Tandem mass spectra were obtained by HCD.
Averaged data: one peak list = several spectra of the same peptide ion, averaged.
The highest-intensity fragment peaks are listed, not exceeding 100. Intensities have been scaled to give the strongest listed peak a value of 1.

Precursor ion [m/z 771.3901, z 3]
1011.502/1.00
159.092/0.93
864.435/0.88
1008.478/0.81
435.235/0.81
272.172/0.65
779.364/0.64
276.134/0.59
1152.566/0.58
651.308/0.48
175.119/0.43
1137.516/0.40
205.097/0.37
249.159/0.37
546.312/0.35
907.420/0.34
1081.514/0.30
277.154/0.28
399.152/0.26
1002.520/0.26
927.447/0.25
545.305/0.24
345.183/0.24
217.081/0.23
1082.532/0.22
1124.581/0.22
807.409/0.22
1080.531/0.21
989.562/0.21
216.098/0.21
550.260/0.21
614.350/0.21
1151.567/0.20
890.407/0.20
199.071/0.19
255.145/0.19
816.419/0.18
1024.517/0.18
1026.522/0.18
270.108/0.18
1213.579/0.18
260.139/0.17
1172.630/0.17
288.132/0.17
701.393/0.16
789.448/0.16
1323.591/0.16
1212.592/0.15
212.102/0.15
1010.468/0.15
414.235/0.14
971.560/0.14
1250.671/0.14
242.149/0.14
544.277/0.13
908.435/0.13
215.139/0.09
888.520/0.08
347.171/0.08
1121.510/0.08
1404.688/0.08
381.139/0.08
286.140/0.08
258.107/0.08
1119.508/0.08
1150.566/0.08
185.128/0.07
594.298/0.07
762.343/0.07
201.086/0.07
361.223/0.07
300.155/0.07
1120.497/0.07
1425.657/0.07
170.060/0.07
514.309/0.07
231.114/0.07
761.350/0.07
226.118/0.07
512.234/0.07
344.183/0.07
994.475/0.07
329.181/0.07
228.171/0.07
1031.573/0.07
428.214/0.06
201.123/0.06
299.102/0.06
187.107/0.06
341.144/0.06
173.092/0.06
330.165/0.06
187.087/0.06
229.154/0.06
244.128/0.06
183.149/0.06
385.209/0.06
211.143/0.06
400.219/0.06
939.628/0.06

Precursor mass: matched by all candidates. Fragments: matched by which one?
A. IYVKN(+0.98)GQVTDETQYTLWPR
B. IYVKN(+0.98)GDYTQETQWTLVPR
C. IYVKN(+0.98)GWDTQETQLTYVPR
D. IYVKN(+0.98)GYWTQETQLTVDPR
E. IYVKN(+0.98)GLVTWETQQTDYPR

Answer: E

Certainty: near certain
Fragment annotation:
* 159.092 = W immonium
* 1008.478 = y8
* 435.235 = y3
* 272.172 = y2
* 779.364 = y6
* 651.308 = y5
* 175.119 = y1
* 1137.516 = y9
* 249.159 = a2
* 907.420 = y7
* 277.154 = b2
* 989.562 = b9
* 550.260 = y4
* 890.407 = y7-NH3
* 255.145 = y2-NH3
* 789.448 = b7
* 1323.591 = y10
* 414.235 = int. KN(+0.98)GL
* 971.560 = b9-H2O
* 908.435 = y7 M+1
* 888.520 = b8
* 1121.510 = y9-NH3 M+1
* 286.140 = int. N(+0.98)GL
* 1119.508 = y9-H2O
* 1120.497 = y9-NH3
* 761.350 = y6-H2O
* 385.209 = int. N(+0.98)GLV
* 400.219 = int. VKN(+0.98)G